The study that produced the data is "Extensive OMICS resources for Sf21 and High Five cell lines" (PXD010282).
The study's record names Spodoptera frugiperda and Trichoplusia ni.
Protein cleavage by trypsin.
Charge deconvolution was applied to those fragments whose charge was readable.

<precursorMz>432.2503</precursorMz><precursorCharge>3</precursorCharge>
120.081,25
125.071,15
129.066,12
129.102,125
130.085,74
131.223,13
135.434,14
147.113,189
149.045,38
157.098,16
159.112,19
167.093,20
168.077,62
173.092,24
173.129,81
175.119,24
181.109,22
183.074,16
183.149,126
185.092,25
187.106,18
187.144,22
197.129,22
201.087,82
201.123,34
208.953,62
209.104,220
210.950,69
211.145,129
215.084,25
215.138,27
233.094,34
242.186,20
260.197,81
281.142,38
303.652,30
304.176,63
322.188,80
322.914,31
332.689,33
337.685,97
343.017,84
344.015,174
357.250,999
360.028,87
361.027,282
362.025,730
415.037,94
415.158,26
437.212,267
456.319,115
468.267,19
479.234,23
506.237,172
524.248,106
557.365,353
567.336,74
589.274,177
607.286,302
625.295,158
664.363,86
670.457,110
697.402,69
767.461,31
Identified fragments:
147.113: y1 +K
260.197: y2 +L
357.250: y3 +P
456.319: y4 +V
557.365: y5 +T
670.457: y6 +I
209.104: b2 +HA
322.188: b3 +L
437.212: b4 +D
524.248: b5 +S
625.295: b6 +T
129.102: y1-H2O
130.085: y1-NH3
242.186: y2-H2O
304.176: b3-H2O
506.237: b5-H2O
607.286: b6-H2O
181.109: a2
173.129: internal-TV-CO
183.149: internal-PL-CO
187.144: internal-TI-CO
197.129: internal-VP
201.123: internal-TV
211.145: internal-PL
215.138: internal-TI
Best hit: HALDSTITVPLK
Posterior probability: 0.99
Mods: none; Theoretical neutral mass: 1293.7293 Da; Matched intensity: 58%; Bonds covered: 10 of 11; Source protein: NADH dehydrogenase [ubiquinone] iron-sulfur protein 4, mitochondrial (LOC113501447, A0A7E5WCD8); Location: 90-101; Protein's organism: Trichoplusia ni; Neutral mass: 1293.729 Da; Order taken from the database: H1-A2